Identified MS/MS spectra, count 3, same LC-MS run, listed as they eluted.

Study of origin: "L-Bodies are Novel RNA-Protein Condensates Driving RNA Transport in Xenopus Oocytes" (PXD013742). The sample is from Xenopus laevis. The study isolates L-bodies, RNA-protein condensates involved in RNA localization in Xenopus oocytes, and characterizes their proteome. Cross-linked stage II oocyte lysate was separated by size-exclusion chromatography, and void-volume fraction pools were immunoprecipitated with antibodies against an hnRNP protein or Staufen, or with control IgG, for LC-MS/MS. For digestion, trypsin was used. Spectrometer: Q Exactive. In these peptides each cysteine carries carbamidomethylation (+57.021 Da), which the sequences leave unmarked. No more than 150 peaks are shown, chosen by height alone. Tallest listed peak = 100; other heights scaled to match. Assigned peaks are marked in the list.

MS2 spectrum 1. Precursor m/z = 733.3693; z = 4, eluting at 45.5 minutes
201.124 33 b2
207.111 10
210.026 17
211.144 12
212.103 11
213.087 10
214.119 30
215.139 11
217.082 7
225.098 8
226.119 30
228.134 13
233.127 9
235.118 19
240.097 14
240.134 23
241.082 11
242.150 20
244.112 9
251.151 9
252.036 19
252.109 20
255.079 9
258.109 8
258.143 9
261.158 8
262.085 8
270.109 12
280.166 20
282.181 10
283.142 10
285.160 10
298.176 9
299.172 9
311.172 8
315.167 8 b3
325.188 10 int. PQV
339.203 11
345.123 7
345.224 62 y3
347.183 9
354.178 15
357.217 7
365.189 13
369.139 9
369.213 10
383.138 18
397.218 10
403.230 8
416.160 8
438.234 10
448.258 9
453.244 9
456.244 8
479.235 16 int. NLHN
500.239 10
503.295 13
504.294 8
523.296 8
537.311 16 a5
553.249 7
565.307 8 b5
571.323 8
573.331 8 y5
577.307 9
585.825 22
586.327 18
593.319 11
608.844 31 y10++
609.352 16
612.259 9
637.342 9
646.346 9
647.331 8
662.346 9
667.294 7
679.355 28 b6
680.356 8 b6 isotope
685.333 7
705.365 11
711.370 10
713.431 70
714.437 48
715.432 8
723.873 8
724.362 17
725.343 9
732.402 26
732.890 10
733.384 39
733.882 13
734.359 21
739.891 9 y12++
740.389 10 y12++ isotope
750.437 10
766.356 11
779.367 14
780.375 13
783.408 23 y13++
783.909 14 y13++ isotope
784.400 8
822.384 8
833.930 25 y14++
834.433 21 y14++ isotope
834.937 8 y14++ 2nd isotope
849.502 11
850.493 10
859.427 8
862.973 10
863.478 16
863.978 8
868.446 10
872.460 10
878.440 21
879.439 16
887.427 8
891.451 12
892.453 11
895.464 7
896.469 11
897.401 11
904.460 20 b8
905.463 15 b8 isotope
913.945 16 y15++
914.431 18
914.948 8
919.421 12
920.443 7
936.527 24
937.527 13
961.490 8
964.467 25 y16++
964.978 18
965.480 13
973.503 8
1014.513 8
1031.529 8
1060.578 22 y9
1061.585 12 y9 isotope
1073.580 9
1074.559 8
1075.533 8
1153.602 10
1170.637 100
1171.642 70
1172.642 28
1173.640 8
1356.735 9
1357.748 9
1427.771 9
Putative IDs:
- SLNLHNPQVTCTSFDRPNLYLDVAR | 99%

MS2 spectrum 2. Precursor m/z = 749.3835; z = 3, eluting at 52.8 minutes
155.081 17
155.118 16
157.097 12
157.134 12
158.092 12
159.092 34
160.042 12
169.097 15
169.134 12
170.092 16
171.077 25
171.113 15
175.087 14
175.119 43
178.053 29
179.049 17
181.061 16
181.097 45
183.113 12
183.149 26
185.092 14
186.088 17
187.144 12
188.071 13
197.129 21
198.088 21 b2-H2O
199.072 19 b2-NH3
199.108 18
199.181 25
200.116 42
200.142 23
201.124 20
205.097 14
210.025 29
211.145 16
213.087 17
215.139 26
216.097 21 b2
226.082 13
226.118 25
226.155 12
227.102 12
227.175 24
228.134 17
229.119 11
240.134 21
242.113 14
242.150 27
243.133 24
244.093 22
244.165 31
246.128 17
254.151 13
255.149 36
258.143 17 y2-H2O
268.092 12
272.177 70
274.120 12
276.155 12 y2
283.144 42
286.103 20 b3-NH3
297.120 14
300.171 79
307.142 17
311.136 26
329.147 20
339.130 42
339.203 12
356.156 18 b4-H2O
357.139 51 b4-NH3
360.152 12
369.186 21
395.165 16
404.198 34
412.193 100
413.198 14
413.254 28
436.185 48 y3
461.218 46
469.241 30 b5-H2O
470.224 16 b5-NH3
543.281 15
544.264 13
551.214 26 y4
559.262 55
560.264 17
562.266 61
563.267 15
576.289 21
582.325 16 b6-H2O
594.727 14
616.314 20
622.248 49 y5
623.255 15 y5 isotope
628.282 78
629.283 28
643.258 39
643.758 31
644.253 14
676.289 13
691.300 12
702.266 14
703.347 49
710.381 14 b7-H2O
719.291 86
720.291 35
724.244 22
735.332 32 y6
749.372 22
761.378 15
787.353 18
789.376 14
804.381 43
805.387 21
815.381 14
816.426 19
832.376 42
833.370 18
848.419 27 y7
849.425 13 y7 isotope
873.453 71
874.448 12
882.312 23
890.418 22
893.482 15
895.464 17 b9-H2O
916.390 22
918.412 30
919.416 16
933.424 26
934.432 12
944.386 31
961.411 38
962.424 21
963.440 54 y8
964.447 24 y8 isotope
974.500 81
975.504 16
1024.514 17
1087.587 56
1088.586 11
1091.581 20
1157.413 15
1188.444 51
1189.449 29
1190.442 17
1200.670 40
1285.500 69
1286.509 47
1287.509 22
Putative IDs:
- QSSALLQANELKDLLADCEK | 90%

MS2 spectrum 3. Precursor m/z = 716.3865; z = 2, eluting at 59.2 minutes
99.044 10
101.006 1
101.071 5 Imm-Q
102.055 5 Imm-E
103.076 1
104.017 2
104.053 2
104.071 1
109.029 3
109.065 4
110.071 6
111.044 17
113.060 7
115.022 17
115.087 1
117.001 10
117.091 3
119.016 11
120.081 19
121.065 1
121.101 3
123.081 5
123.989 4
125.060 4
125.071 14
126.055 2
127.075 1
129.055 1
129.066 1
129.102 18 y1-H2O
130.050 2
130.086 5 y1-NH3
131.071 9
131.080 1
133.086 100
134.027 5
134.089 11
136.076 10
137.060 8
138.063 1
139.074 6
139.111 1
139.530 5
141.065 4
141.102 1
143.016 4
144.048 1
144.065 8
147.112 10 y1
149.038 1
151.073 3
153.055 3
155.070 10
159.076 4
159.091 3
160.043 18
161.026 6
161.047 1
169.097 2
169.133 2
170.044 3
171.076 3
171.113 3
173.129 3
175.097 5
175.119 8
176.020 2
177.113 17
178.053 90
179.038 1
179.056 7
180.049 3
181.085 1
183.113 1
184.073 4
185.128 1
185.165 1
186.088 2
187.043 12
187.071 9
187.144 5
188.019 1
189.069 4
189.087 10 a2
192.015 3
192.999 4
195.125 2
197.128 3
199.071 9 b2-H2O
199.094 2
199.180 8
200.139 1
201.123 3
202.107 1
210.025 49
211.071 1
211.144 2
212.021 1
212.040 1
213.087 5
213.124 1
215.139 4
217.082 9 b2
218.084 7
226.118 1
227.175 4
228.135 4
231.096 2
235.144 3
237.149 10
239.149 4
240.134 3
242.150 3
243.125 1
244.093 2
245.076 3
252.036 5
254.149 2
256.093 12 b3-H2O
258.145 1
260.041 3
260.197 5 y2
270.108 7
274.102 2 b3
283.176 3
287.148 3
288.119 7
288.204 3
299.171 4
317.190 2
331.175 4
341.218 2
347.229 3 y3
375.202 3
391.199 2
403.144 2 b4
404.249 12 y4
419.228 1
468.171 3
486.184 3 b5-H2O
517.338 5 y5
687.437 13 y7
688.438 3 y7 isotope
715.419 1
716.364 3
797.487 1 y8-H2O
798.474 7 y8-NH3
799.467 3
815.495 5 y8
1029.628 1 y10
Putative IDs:
- DTGETIQGLIGSLK | 90%